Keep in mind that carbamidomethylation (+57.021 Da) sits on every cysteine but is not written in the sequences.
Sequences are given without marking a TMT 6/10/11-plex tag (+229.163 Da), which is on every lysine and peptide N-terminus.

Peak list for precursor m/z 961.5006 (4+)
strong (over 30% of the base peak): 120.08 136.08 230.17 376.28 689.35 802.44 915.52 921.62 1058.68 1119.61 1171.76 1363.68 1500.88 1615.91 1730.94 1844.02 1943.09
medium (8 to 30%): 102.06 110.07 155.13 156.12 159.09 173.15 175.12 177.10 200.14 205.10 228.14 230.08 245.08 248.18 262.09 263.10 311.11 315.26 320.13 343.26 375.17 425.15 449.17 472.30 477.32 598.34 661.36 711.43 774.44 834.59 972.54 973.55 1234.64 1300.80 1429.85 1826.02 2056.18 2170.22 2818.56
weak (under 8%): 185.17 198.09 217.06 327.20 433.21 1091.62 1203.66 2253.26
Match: IEGCIIGFDEYM[+15.9949]NLVLDDAEEIHSKTK
Assignment confidence: 0.99
Mass error: +0.2 ppm
Organism: Homo sapiens
Neutral mass: 3841.973 Da
Residues whose order the peaks leave open: G3-C4, Y11-M12
Ions assigned:
102.06  imm(E)
110.07  imm(H)
120.08  imm(F)
136.08  imm(Y)
177.10  GF-CO internal
200.14  NL-CO internal
205.10  GF internal
228.14  NL internal
230.17  whole tag
245.08  DE internal
262.09  M[+15.9949]N internal
263.10  FD internal
311.11  YM[+15.9949] internal
315.26  a1
320.13  GFD internal
327.20  NLV internal
343.26  b1
375.17  M[+15.9949]NL internal
376.28  y1
425.15  YM[+15.9949]N internal
433.21  IGFD internal
449.17  GFDE internal
472.30  b2
477.32  y2
661.36  a4
689.35  b4
774.44  a5
802.44  b5
834.59  y3
915.52  b6
921.62  y4
972.54  b7
1058.68  y5
1091.62  a8
1119.61  b8
1171.76  y6
1234.64  b9
1300.80  y7
1363.68  b10
1429.85  y8
1500.88  y9
1615.91  y10
1730.94  y11
1826.02  y12-H2O
1844.02  y12
1943.09  y13
2056.18  y14
2170.22  y15
2253.26  y16-CH4SO

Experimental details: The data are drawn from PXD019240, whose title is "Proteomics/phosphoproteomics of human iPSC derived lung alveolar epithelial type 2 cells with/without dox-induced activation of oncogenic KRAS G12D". Organism of origin: Homo sapiens. Sample details: strain: iPSC line with NKX2-1 GFP and SFTPC tdTomato reporters; material: iPSC-derived alveolar epithelial type 2 cells; genotype: doxycycline-inducible KRAS G12D in AAVS1; extract: whole proteome; tmt mix: doxycycline vs vehicle. enzyme=trypsin. Data acquired on Q Exactive HF-X. Peaks come from MaxQuant's processed lists, in which most multiply charged fragments are given as 1+.